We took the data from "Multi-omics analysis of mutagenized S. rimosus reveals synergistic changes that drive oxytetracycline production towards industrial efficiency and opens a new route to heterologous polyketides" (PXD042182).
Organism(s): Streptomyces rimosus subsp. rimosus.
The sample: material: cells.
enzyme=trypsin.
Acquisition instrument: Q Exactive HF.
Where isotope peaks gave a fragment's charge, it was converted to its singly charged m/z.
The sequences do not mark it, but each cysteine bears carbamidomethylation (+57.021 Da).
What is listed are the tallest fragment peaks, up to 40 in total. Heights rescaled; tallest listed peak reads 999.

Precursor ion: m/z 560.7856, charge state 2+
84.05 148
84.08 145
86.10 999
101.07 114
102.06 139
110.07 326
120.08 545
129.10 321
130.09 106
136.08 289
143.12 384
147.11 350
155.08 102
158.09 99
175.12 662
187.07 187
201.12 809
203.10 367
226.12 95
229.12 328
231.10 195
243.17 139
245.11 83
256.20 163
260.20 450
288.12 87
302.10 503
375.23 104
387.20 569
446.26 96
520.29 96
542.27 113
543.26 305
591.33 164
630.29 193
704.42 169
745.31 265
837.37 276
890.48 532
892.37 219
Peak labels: 84.05 [immonium E-H2O], 86.10 [immonium L/I], 102.06 [immonium E], 158.09 [y1-NH3], 175.12 [y1], 203.10 [a2], 231.10 [b2], 288.12 [b3], 520.29 [y4], 591.33 [y5], 704.42 [y6], 890.48 [y8]
Sequences that fit:
#1 TEGELATIMR | 0.99
Modified residues: none | Formula: C46H81N13O17S | Error: -2.5 ppm | Matched intensity: 33% | Bond coverage: 6 of 9 | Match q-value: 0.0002 | Source protein: Glutamate dehydrogenase (gdhA, A0ABY3YYN8) | Residues: 410-419 | Species: Streptomyces rimosus